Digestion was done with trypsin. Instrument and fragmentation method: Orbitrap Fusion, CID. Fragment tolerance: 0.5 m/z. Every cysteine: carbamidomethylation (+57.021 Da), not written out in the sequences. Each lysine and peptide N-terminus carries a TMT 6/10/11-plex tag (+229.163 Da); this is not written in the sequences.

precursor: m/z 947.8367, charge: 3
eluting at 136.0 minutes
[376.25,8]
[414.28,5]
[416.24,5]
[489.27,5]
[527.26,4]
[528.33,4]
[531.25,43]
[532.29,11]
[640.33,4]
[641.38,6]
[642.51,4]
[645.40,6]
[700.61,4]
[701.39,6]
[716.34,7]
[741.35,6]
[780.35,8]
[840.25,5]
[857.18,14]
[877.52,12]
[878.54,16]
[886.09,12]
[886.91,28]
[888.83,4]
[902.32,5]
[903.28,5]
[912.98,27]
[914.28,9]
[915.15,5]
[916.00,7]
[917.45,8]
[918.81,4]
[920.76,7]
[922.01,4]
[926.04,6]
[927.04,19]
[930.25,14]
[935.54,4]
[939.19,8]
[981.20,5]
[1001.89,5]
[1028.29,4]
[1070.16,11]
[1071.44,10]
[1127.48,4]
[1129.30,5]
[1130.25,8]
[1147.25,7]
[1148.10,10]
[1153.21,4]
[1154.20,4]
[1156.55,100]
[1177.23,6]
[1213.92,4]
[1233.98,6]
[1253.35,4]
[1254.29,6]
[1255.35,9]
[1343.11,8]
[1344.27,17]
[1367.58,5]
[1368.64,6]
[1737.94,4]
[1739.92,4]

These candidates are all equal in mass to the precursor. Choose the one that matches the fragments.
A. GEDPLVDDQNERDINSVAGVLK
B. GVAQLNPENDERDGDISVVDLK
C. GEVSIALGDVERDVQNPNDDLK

A (GEDPLVDDQNERDINSVAGVLK).

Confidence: 0.99
Peak labels: y1 at 376.25 | b2 at 416.24 | y2 at 489.27 | b3 at 531.25 | b3 isotope at 532.29 | y4 at 645.40 | y5 at 716.34 | b5 at 741.35 | b13^2 at 857.18 | y14-18^2 at 877.52 | y14^2 at 886.91 | b19^2 at 1127.48 | y19^2 at 1156.55 | b20^2 at 1177.23 | y20^2 at 1213.92